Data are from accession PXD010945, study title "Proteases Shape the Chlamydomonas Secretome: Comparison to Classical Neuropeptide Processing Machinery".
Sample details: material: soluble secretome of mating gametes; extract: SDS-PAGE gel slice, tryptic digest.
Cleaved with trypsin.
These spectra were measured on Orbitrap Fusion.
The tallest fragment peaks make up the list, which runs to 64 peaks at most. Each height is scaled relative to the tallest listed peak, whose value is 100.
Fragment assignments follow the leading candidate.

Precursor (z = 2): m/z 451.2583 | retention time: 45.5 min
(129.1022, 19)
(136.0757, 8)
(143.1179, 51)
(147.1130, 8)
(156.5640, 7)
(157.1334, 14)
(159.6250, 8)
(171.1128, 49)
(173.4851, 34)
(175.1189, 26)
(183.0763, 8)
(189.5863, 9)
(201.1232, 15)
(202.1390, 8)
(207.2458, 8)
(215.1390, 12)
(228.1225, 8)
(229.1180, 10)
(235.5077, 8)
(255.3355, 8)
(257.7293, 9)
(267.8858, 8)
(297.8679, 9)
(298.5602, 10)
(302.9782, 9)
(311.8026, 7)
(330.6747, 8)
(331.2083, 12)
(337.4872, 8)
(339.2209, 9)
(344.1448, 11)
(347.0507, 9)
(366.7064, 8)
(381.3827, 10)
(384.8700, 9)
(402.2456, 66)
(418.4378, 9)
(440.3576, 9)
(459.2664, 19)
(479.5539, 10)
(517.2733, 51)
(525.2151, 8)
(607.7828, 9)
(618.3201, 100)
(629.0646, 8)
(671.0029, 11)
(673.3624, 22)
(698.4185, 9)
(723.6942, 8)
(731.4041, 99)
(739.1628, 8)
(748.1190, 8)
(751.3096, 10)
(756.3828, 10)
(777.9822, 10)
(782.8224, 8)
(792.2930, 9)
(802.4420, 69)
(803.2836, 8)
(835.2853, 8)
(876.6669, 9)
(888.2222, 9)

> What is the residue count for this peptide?
Residues: 9.

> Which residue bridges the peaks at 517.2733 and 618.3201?
The gap equals 101.0468 and corresponds to threonine (T), which has a residue mass of 101.0477.

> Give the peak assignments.
y1 +R 175.1189
y3 +GV 331.2083
y4 +A 402.2456
y5 +D 517.2733
y6 +T 618.3201
y7 +L 731.4041
y8 +A 802.4420
b2 +VA 171.1128
a2 143.1179
int. LT 215.1390

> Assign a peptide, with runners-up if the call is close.
1. VALTDAGVR | confident

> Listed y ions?
y1, y3, y4, y5, y6, y7 and y8.

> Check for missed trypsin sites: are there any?
Zero.